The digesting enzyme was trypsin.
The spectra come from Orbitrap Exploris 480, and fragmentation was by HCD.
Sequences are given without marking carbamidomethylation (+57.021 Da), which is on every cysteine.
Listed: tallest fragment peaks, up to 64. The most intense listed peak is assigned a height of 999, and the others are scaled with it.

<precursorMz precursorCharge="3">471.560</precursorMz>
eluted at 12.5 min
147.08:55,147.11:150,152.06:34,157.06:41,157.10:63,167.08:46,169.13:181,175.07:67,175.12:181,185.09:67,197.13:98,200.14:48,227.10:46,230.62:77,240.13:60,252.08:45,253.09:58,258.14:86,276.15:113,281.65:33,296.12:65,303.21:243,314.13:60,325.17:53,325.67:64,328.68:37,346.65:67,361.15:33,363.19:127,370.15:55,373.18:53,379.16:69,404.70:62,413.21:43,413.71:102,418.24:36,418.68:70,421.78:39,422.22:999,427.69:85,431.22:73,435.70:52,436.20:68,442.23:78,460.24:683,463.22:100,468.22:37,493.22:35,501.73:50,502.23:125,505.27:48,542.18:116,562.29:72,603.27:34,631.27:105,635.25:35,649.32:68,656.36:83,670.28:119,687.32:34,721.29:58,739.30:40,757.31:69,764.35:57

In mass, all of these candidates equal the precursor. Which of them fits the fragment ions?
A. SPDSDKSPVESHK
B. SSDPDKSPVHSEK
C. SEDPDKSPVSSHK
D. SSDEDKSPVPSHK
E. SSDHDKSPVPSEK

E

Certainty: high, 99%
Matched peaks: 147.08 a2 | 147.11 y1 | 157.06 b2-H2O | 175.07 b2 | 230.62 y4++ | 258.14 y2-H2O | 276.15 y2 | 296.12 internal PSE-H2O | 314.13 internal PSE | 328.68 y6++ | 363.19 y3 | 370.15 b7-H2O++ | 379.16 b7++ | 418.68 b8-H2O++ | 427.69 b8++ | 442.23 y4-H2O | 460.24 y4 | 468.22 b9-H2O++ | 542.18 b5 | 562.29 y10++ | 656.36 y6 | 670.28 b6 | 739.30 b7-H2O | 757.31 b7